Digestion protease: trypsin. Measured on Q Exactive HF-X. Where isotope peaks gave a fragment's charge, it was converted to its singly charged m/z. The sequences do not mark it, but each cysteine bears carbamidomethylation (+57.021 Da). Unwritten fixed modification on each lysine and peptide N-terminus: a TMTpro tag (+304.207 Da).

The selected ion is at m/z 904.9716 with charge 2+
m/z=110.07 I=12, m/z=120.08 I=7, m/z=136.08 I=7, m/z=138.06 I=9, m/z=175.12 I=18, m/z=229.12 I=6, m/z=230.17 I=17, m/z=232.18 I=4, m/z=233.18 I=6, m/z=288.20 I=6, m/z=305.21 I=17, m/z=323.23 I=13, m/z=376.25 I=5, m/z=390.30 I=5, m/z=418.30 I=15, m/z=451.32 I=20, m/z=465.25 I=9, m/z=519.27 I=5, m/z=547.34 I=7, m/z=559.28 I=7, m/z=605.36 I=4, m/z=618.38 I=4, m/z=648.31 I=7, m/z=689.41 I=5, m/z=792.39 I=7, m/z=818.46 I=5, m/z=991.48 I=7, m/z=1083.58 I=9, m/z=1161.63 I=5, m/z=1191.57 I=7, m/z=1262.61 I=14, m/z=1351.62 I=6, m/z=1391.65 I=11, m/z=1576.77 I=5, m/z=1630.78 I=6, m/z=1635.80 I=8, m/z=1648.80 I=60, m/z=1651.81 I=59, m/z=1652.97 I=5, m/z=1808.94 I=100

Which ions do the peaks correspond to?
175.12 (y1+ +R), 288.20 (y2+ +L), 519.27 (y4+ +CA), 648.31 (y5+ +E), 991.48 (y8+ +TLE), 1191.57 (y10+ +AE), 1262.61 (y11+ +A), 1391.65 (y12+ +E), 418.30 (b1+ +L), 547.34 (b2+ +E), 618.38 (b3+ +A), 689.41 (b4+ +A), 818.46 (b5+ +E), 1161.63 (b8+ +TLE), 390.30 (a1+), 1808.94 (precursor+), 305.21 (intact tag)

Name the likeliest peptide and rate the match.
1. LEAAETLEECALR (0.99)

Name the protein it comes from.
Kinesin light chain (KLC4, A0A9F2NVF2), residues 477 to 489.